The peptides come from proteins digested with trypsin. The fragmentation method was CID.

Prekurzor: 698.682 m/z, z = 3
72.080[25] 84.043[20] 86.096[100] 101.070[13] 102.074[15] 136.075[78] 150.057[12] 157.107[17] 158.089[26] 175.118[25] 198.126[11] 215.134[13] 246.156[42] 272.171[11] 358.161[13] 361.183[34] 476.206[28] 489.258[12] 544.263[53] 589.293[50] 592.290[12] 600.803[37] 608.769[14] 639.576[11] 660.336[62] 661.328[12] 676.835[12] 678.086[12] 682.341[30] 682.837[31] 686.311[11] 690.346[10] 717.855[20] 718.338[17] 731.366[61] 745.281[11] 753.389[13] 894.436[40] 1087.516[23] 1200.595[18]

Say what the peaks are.
175.12 is y1; 246.16 is y2; 361.18 is y3; 476.21 is y4; 589.29 is y5; 660.34 is y6; 731.37 is y7; 894.44 is y8; 489.26 is b4; 1087.52 is b10; 544.26 is b10^2; 1200.60 is b11; 600.80 is b11^2; 682.34 is b12^2; 717.86 is b13^2; 157.11 is y1-18; 592.29 is b11-17^2; 358.16 is internal-DEL; 72.08 is imm(V); 84.04 is imm(E-18); 86.10 is imm(L/I); 136.08 is imm(Y); 682.84 is b12^2 iso1

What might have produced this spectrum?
{"NAFRPGTVDELYAALDDAR": "99%"}

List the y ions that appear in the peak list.
y1, y2, y3, y4, y5, y6, y7 and y8.